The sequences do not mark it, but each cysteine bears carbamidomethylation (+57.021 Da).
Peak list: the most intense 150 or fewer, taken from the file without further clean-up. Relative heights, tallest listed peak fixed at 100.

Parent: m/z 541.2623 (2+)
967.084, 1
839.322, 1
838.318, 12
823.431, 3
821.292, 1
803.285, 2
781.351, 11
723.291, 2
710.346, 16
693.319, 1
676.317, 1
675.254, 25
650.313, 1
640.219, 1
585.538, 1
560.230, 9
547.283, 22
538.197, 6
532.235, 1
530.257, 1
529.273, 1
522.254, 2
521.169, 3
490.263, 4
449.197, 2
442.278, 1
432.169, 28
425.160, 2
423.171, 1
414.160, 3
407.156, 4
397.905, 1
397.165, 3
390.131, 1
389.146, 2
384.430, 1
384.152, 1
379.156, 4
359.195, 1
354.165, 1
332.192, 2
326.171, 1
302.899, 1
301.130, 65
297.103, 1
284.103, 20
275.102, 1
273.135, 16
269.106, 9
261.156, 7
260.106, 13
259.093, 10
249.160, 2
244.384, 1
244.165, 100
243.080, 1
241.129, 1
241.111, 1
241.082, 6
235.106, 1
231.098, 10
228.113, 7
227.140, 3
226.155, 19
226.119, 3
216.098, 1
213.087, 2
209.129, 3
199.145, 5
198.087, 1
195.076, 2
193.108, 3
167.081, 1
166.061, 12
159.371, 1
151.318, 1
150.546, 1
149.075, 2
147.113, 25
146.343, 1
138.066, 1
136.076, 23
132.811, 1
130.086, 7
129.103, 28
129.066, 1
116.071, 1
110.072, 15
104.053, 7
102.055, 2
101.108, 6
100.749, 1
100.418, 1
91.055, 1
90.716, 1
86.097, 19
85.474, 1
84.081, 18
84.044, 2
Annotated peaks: [(147.113, "y1 +K"), (261.156, "y2 +N"), (332.192, "y3 +A"), (490.263, "y5 +GT"), (547.283, "y6 +G"), (710.346, "y7 +Y"), (823.431, "y8 +L"), (259.093, "b2 +EE"), (129.103, "y1-H2O"), (130.086, "y1-NH3"), (529.273, "y6-H2O"), (530.257, "y6-NH3"), (693.319, "y7-NH3"), (241.082, "b2-H2O"), (354.165, "b3-H2O"), (102.055, "a1"), (231.098, "a2"), (198.087, "GGT-H2O internal"), (216.098, "GGT internal"), (84.044, "Imm-E-H2O"), (84.081, "Imm-K-NH3"), (86.097, "Imm-L/I"), (101.108, "Imm-K"), (136.076, "Imm-Y")]
Proposed sequence: EELYGGTANK, probability 99%
Elemental formula: C46H72N12O18; Explained intensity: 32%; Bond coverage: 7 of 9; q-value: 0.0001; Observed mass: 1080.510 Da; Residues whose order the peaks leave open: G6-T7
Another precursor seems to contribute: YHMQYDPK, charge 2, m/z 541.24; its peaks: y2 244.165, b2 301.130, y3 359.195, b3 432.169, y4 522.254, b4 560.230, y5 650.313, b5 723.291, y6 781.351, b6 838.318

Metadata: Peptides were produced with trypsin as the protease. The data come from Q Exactive.